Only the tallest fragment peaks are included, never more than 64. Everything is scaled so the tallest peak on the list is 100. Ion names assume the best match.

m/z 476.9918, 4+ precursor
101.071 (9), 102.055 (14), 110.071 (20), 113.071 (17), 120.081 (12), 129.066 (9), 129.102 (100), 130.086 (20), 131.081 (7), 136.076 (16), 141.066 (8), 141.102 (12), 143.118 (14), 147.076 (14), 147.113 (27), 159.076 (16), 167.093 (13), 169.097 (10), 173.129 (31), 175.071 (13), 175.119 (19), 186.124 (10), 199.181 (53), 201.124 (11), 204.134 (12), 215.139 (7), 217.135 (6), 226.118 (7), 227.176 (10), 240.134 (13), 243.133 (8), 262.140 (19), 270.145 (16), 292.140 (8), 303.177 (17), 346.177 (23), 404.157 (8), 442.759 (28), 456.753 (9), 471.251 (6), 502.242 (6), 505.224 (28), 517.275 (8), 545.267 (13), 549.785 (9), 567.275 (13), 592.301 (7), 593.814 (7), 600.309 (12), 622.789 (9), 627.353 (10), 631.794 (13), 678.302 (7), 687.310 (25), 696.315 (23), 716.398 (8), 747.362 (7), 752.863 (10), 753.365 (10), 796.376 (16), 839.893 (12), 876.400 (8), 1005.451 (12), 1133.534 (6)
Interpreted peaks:
y1+ +K: 147.113
y2+ +D: 262.140
y5+ +GGE: 505.224
y7+ +NK: 747.362
y8+ +E: 876.400
y9+ +E: 1005.451
y10+ +K: 1133.534
y10++: 567.275
y11++ +Q[Deamidated]: 631.794
y12++ +E: 696.315
y13++ +I: 752.863
y13+++: 502.242
y14++ +S: 796.376
y15++ +S: 839.893
b2+ +II: 227.176
y1-H2O+: 129.102
y1-NH3+: 130.086
y11-H2O++: 622.789
y12-H2O++: 687.310
a2+: 199.181
imm E: 102.055
y13++ isotope: 753.365
Interpretation: IISSIEQ[Deamidated]KEENKGGEDK
Confidence: 99%
Elemental formula: C79H133N21O33
Monoisotopic mass: 1903.9375 Da
Error: +0.3 ppm
Backbone bonds with an ion: 12 of 16
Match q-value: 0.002
Order taken from the database: N11-K12, G13-E15

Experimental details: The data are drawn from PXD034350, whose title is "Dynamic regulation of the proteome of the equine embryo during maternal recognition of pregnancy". Biological source: Equus caballus. Sample details: material: embryo (conceptus). The digestion used trypsin. The instrument was Q Exactive HF, and the fragmentation method was HCD.